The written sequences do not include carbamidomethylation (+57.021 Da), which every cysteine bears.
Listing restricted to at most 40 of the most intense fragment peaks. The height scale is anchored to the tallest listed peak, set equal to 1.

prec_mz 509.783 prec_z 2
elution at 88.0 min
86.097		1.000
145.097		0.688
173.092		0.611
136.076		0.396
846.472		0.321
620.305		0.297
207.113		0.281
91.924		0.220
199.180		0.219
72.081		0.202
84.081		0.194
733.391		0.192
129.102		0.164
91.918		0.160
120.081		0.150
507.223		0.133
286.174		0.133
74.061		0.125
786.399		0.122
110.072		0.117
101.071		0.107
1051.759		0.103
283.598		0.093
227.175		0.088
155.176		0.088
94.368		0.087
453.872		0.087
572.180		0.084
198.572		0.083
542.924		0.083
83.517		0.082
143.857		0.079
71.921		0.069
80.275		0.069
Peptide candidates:
1) TALLEALCK, 90%
Monoisotopic mass: 1017.5529 Da; Cleavages seen: 3 of 8; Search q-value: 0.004; Neutral mass: 1017.551 Da; Order not fixed by the main ion series: T1-A2, E5-K9
Explained peaks:
ion	m/z
a1	74.061
imm(K-NH3)	84.081
imm(L/I)	86.097
y1-H2O	129.102
a2	145.097
b2	173.092
int. LL-CO	199.180
int. LL	227.175
b3	286.174
y5	620.305
y6	733.391
y7	846.472

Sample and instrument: Protease for the digest: trypsin. The measurements used Q Exactive as the mass spectrometer and HCD for fragmentation.